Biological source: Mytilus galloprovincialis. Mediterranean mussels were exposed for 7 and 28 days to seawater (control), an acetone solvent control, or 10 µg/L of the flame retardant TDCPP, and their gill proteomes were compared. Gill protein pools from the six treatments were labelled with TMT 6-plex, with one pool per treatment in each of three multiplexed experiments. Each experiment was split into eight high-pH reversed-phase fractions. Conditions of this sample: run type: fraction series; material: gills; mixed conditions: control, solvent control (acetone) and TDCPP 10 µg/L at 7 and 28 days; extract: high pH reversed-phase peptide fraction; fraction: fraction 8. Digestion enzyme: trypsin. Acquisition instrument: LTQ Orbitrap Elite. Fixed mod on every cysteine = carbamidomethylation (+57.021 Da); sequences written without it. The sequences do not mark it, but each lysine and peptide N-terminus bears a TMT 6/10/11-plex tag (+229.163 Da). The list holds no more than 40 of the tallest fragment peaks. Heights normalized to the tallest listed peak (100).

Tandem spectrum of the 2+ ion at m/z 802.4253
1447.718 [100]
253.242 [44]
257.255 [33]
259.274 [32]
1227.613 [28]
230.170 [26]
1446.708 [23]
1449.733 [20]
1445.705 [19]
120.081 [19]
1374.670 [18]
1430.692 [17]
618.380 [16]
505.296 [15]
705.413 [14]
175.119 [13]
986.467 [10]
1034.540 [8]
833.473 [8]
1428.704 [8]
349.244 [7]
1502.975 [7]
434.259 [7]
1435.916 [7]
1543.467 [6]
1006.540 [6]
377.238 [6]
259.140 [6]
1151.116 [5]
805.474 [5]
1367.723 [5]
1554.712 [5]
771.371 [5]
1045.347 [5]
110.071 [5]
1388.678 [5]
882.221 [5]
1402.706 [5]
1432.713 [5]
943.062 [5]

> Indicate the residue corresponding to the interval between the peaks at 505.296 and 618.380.
The spacing comes out at 113.084. That corresponds to leucine or isoleucine (L/I), residue mass 113.084.

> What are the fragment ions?
y1 +R at 175.119; y6 at 771.371; y8 +SQ at 986.467; y11 +GAL at 1227.613; b1 +F at 377.238; b2 +G at 434.259; b3 +A at 505.296; b4 +L at 618.380; b5 +S at 705.413; b6 +Q at 833.473; b8 +NS at 1034.540; y2-17 at 259.140; a1 at 349.244; a6 at 805.474; imm(F) at 120.081; tag ion at 230.170

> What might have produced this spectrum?
FGALSQNSFFTR (confidence 99%)

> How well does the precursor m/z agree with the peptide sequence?
The expected m/z is 802.4251, making the error +0.2 ppm.